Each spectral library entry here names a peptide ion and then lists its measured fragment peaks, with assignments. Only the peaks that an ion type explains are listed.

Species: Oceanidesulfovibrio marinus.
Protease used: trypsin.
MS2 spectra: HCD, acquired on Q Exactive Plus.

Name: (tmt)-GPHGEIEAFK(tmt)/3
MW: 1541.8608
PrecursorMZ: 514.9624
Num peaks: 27
110.072 325 imm H
120.081 99 imm F
187.071 28 internal-GE
215.139 34 internal-EI-CO
230.170 234 intact tag
243.134 49 internal-EI
261.155 242 b3^2
287.191 46 b1
289.666 306 b4^2
300.155 27 internal-GEI
354.187 999 b5^2
376.275 329 y1
384.245 56 b2
410.729 185 b6^2
475.250 189 b7^2
493.307 53 a3
508.961 220 p-H2O^3
510.769 60 b8^2
521.303 109 b3
523.344 294 y2
578.323 33 b4
594.381 295 y3
679.372 30 a5
705.415 54 y4-H2O
707.366 127 b5
723.423 214 y4
836.507 58 y5
Posterior probability: 99%

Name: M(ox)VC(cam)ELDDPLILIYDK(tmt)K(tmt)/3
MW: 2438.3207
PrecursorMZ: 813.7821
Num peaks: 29
133.043 107 imm C(cam)
136.076 84 imm Y
211.144 70 internal-PL
219.116 999 a2
230.170 231 intact tag
247.111 268 b2
262.085 76 internal-C(cam)E-CO
290.080 247 internal-C(cam)E
343.143 112 b3-CH4SO
367.270 318 y2^2
376.275 552 y1
403.163 117 internal-C(cam)EL
407.141 277 b3
506.315 91 y4^2
536.184 116 b4
562.857 115 y5^2
619.399 277 y6^2
675.941 130 y7^2
733.535 152 y2
781.010 809 y9^2
838.524 193 y10^2
848.560 62 y3
896.037 331 y11^2
952.579 204 y12^2
1011.623 151 y4
1017.100 101 y13^2
1097.115 189 y14^2
1124.707 116 y5
1237.793 154 y6
Posterior probability: 99%

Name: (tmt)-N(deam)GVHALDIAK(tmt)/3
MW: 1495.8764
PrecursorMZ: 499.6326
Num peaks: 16
110.071 999 imm H
230.170 456 intact tag
319.676 712 b4^2
345.196 77 b1
355.194 424 b5^2
376.275 701 y1
411.737 46 b6^2
447.312 322 y2
469.250 375 b7^2
473.292 55 a3
501.286 257 b3
517.281 358 b8-NH3^2
560.396 165 y3
638.345 48 b4
675.423 235 y4
788.506 117 y5
Posterior probability: 99%

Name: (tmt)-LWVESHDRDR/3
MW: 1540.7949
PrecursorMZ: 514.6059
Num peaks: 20
102.055 86 imm E
110.071 428 imm H
112.087 131 imm R-NH3
158.092 97 y1-NH3
159.091 106 imm W
175.119 999 y1
223.627 325 y3^2
230.170 582 intact tag
272.135 79 y2-H2O
343.253 139 b1
384.671 100 y6-NH3^2
393.185 402 y6^2
508.600 234 p-H2O^3
508.931 366 p-NH3^3
529.333 132 b2
600.283 96 y9^2
628.399 97 b3
684.346 278 b9^2
757.443 176 b4
844.473 64 b5
Posterior probability: 99%

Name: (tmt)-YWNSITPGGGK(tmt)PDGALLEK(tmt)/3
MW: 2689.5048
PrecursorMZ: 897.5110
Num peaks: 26
230.170 915 intact tag
365.238 73 a1
376.275 999 y1
393.233 355 b1
505.317 136 y2
579.312 127 b2
618.400 119 y3
693.352 101 b3
731.484 75 y4
771.969 63 y11^2
780.389 143 b4
810.450 511 b11^2
849.002 528 y13^2
859.544 614 y6
891.507 163 p-H2O^3
891.838 296 p-NH3^3
893.472 189 b5
916.490 581 b13^2
956.069 64 y15^2
994.518 300 b6
999.586 94 y16^2
1056.601 93 y17^2
1071.623 314 y8
1093.605 60 b17^2
1149.647 117 y18^2
1158.129 96 b18^2
Posterior probability: 99%